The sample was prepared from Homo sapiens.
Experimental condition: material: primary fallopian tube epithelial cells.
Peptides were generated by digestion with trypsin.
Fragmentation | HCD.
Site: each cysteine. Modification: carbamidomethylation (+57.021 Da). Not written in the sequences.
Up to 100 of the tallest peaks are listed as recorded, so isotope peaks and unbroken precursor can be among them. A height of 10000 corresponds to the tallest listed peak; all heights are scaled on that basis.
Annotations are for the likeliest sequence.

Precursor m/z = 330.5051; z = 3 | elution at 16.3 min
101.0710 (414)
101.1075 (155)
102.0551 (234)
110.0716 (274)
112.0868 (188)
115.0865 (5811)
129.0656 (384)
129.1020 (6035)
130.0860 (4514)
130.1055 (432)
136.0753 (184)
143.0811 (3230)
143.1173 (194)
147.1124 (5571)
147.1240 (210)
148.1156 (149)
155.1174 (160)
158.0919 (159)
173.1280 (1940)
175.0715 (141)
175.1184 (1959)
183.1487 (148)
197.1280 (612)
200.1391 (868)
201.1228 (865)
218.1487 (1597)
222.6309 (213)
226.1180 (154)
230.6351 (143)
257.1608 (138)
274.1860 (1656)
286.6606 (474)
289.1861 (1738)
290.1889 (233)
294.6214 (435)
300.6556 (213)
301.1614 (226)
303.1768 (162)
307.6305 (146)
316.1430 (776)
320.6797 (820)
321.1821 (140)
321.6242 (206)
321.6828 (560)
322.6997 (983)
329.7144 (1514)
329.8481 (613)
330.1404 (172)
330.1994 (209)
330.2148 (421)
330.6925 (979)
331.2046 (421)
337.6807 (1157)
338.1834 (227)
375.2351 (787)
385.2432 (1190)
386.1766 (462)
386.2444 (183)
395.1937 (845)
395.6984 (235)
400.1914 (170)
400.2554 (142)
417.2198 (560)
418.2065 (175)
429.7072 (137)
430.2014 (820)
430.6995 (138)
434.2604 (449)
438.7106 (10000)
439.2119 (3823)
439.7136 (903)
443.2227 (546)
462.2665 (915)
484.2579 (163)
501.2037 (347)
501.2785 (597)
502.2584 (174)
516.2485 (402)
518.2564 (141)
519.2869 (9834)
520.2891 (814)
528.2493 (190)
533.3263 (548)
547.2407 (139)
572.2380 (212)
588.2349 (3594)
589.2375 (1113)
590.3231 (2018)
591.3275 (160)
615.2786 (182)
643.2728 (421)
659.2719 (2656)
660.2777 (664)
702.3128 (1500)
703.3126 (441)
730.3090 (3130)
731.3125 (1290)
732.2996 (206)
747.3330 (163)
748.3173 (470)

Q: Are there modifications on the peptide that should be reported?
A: No.

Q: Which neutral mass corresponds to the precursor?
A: First m/z − 1.00728, then × 3: 988.493 Da.

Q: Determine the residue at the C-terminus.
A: K (lysine).

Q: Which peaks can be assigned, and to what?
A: [(101.1075, "immonium K"), (112.0868, "immonium R-NH3"), (129.1020, "y1-H2O"), (130.0860, "y1-NH3"), (130.1055, "y1-H2O isotope"), (147.1124, "y1"), (148.1156, "y1 isotope"), (173.1280, "a2"), (200.1391, "y2-H2O"), (201.1228, "b2"), (218.1487, "y2"), (289.1861, "y3"), (290.1889, "y3 isotope"), (337.6807, "y6++"), (338.1834, "y6++ isotope"), (386.1766, "int. DRN"), (395.1937, "y7++"), (395.6984, "y7++ isotope"), (429.7072, "y8-H2O++"), (430.2014, "y8-NH3++"), (430.6995, "y8-NH3++ isotope"), (438.7106, "y8++"), (439.2119, "y8++ isotope"), (439.7136, "y8++ 2nd isotope"), (501.2037, "int. DRND"), (518.2564, "y5")]

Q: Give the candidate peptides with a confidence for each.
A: ISDRNDAAK
Est. probability: 0.99

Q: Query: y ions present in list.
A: y1, y2, y3, y5, y6, y7 and y8.

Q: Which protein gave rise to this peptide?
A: Sciellin (SCEL, O95171), residues 98 to 106.